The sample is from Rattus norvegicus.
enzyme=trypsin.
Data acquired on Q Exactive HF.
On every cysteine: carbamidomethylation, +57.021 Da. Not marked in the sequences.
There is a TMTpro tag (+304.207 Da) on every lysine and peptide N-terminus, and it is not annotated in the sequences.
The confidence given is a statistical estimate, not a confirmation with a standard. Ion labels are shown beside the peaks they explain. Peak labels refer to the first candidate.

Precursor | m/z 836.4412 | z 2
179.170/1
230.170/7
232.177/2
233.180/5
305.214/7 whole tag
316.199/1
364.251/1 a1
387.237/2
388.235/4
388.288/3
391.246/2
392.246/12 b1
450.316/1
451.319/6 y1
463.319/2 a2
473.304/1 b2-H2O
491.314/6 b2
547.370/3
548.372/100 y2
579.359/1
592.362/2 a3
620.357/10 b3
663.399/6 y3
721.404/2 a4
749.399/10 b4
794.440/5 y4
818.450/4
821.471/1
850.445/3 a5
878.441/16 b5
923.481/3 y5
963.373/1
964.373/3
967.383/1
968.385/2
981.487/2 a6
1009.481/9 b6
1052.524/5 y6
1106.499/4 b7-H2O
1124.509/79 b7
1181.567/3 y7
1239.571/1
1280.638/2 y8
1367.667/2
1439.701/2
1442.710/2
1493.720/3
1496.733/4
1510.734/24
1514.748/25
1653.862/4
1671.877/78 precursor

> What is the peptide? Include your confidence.
  SVEEEMDPK | confident, 99%

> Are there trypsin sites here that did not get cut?
It has none.

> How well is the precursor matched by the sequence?
The calculated m/z is 836.4414, so the error is -0.2 ppm.

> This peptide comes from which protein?
Calcium/calmodulin-dependent protein kinase type IV (Camk4, P13234), residues 443 to 451.